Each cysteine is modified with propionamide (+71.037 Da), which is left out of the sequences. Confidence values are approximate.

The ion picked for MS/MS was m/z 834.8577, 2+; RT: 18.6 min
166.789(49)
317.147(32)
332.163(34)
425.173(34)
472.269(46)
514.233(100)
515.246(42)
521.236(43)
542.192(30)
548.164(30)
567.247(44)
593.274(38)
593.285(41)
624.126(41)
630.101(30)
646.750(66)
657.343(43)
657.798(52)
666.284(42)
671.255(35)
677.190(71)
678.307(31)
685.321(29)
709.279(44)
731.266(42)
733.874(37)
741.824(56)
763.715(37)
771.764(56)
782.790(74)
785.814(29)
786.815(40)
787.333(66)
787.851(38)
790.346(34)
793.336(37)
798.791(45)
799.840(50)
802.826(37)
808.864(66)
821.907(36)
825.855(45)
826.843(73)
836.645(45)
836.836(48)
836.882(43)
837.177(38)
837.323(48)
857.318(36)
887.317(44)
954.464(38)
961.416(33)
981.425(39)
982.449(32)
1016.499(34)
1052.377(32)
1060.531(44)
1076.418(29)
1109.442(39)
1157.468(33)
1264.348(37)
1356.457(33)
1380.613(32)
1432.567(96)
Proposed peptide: VHNYCVDCEETSK - good
Modifications: only the fixed ones | Chemical formula: C68H105N19O26S2 | Monoisotopic mass: 1667.6920 Da | Mass error: +5.3 ppm | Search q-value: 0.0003 | Species: Homo sapiens | Precursor neutral mass: 1667.701 Da
Labelled peaks:
514.233 → b4
593.274 → y5
671.255 → b5-NH3
709.279 → b11-H2O²⁺
825.855 → p-H2O²⁺
981.425 → y8
1076.418 → b8
1432.567 → y11

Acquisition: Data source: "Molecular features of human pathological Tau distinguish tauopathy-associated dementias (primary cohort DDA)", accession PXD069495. organism=Homo sapiens. Experimental condition: material: cerebral cortex; clinical group: chronic traumatic encephalopathy; extract: sarkosyl-insoluble fraction. Digested with trypsin. The data come from timsTOF Pro.